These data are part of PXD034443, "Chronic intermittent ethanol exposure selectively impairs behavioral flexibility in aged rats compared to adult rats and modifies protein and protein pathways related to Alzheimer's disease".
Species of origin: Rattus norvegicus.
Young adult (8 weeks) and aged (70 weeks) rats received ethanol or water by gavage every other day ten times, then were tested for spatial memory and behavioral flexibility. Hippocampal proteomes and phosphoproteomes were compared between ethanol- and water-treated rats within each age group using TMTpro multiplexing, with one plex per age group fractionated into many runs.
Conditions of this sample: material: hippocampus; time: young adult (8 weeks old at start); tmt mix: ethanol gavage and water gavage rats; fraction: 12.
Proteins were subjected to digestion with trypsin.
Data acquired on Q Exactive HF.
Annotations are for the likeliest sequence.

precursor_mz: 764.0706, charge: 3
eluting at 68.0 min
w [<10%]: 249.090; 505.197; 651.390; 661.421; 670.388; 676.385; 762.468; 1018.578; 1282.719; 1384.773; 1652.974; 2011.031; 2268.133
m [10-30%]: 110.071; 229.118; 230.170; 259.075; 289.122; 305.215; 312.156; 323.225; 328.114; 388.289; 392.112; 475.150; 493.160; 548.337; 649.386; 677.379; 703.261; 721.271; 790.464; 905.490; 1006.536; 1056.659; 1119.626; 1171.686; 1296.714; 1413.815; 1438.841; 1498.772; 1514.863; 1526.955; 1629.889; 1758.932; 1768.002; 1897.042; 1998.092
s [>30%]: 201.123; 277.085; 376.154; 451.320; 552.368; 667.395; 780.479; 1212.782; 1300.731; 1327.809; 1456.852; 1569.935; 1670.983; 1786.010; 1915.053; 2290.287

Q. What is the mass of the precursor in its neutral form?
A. Taking the proton mass 1.00728 off the m/z and then multiplying by 3 gives 2289.190 Da.

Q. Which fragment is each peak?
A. {"a2": 201.123, "b2": 229.118, "int M[Oxidation]E-CO": 249.090, "int M[Oxidation]E-H2O": 259.075, "int M[Oxidation]E": 277.085, "tag ion": 305.215, "b3-CH4SO": 312.156, "b3": 376.154, "int M[Oxidation]ED": 392.112, "y1": 451.320, "int M[Oxidation]EDT": 493.160, "b4": 505.197, "int DK[TMTpro]": 548.337, "y2": 552.368, "y3-H2O": 649.386, "int DK[TMTpro]L": 661.421, "y3": 667.395, "int EDK[TMTpro]": 677.379, "b6-H2O": 703.261, "b6": 721.271, "y4-H2O": 762.468, "y4": 780.479, "int IEDK[TMTpro]": 790.464, "y5": 1212.782, "y6": 1327.809, "y7-H2O": 1438.841, "y7": 1456.852, "y8": 1569.935, "y9-H2O": 1652.974, "y9": 1670.983, "y10-H2O": 1768.002, "y10": 1786.010, "y11-H2O": 1897.042, "y11": 1915.053, "y12-CH4SO": 1998.092}

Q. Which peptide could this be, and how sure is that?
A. {"DIM[Oxidation]EDTIEDK[TMTpro]LDTK[TMTpro]": "99%"}

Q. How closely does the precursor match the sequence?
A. Error -0.3 ppm vs. calculated m/z 764.0708.

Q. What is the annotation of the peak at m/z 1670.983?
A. The ion observed at m/z 1670.983 is y9. It represents the last 9 residues (TIEDKLDTK), charge 1+.

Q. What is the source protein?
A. Syntaxin-binding protein 1 (Stxbp1, P61765), residues 484 to 497.